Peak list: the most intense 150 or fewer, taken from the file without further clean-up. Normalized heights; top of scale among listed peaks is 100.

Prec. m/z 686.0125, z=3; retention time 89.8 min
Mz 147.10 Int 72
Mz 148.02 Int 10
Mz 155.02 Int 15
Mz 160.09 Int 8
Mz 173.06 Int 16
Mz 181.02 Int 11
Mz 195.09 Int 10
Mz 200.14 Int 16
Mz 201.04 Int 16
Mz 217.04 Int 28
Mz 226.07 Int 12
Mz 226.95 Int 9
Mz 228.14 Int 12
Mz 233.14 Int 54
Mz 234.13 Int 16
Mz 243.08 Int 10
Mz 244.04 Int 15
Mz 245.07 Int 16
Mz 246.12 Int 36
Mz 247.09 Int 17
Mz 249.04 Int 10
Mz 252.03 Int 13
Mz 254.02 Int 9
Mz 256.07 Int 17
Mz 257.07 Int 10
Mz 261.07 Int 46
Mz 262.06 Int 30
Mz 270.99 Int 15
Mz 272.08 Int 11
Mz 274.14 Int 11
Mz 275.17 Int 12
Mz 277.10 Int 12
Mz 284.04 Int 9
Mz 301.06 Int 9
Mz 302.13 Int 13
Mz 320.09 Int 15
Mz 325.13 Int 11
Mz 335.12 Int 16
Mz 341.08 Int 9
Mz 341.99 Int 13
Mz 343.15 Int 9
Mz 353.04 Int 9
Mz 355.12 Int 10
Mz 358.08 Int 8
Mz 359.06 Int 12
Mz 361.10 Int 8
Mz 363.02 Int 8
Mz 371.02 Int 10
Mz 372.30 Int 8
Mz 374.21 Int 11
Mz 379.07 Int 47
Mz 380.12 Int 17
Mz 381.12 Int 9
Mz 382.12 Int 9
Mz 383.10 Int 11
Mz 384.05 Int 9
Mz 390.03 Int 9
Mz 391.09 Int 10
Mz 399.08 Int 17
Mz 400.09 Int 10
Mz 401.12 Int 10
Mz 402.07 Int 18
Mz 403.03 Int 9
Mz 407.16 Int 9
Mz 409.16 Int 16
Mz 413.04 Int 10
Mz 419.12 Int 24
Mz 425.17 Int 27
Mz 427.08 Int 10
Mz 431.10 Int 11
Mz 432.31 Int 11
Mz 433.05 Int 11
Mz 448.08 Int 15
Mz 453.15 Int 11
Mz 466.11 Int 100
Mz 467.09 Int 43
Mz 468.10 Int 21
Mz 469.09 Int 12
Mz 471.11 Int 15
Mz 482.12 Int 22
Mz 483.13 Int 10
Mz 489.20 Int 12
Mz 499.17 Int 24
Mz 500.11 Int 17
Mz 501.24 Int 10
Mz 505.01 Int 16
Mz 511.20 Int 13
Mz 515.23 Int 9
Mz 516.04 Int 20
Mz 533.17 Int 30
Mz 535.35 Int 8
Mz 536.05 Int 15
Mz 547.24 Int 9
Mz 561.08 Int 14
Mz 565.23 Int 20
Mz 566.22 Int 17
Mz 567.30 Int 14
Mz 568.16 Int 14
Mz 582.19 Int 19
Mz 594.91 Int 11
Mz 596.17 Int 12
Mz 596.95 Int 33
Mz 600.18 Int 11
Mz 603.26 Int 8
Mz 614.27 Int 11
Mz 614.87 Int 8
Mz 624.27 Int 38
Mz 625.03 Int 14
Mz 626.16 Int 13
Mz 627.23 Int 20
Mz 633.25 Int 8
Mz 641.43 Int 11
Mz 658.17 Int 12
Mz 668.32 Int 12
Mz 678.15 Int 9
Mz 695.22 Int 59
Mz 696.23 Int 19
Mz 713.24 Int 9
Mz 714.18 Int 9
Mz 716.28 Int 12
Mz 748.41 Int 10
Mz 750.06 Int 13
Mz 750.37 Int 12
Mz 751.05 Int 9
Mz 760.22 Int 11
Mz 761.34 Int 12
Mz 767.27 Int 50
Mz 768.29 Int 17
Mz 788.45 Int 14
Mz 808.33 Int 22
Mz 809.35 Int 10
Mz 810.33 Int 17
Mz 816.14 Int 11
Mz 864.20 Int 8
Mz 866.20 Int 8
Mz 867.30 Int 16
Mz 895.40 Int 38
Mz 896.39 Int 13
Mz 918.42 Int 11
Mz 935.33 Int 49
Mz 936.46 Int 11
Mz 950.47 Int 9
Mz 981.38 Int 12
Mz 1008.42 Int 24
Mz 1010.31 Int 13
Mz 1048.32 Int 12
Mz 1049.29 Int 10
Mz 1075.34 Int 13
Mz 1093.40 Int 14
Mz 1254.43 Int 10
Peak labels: 147.10 [y1] | 262.06 [y2] | 425.17 [y3] | 624.27 [y5] | 695.22 [y6] | 808.33 [y7] | 895.40 [y8] | 1008.42 [y9] | 596.95 [y11(2+)] | 402.07 [b3] | 533.17 [b4] | 767.27 [b6] | 935.33 [b8] | 244.04 [y2-H2O] | 245.07 [y2-NH3] | 407.16 [y3-H2O] | 768.29 [b6 isotope] | 809.35 [y7 isotope] | 896.39 [y8 isotope] | 936.46 [b8 isotope]
Match: (carb)-NPFMYAPAILSLAAQYDK
How sure: more likely than not, 70%
Close rivals: something unlisted - less likely, 30%
Observed mass: 2055.016 Da

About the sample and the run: The peptides result from digestion with trypsin. Tandem mass spectra were obtained by HCD. Expect fragment mass errors of up to 0.5 m/z.